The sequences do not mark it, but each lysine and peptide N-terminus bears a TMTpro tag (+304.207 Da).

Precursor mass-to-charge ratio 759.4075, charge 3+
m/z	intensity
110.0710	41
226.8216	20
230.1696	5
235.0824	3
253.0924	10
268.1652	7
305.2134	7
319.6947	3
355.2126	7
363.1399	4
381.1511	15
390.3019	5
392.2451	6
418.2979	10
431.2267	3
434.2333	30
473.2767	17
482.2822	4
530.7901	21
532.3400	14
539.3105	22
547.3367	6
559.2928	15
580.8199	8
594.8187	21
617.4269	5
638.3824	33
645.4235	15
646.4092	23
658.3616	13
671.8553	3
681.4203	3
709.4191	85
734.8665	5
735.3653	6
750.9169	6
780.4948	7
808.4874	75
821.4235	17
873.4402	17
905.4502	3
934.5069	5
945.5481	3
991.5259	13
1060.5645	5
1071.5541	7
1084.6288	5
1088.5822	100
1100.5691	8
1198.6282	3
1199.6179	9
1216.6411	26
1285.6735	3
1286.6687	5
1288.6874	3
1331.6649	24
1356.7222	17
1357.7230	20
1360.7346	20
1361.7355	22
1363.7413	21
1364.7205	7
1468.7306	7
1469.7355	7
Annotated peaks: 559.2928 [y5] | 658.3616 [y6] | 821.4235 [y7] | 934.5069 [y8] | 991.5259 [y9] | 1088.5822 [y10] | 1216.6411 [y11] | 1331.6649 [y12] | 1468.7306 [y13] | 734.8665 [y13 2+] | 392.2451 [b1] | 539.3105 [b2] | 638.3824 [b3] | 709.4191 [b4] | 808.4874 [b5] | 945.5481 [b6] | 473.2767 [b6 2+] | 1060.5645 [b7] | 530.7901 [b7 2+] | 594.8187 [b8 2+] | 1285.6735 [b9] | 671.8553 [b10 2+] | 1071.5541 [y10-NH3] | 1199.6179 [y11-NH3] | 681.4203 [a4] | 780.4948 [a5] | 253.0924 [internal HN(deam)] | 268.1652 [internal PGL] | 381.1511 [internal HN(deam)Q] | 431.2267 [internal PGLY] | 110.0710 [immonium H] | 305.2134 [cleaved tag] | 735.3653 [y13 2+ 13C] | 1469.7355 [y13 13C]
Proposed sequence: SFVAVHN(deam)QPGLYVGQQAR
Confidence: very strong, 99%
Precursor mass error: -1.2 ppm
Precursor neutral mass: 2275.201 Da

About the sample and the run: Protease used: trypsin. Spectrometer: Orbitrap Fusion Lumos.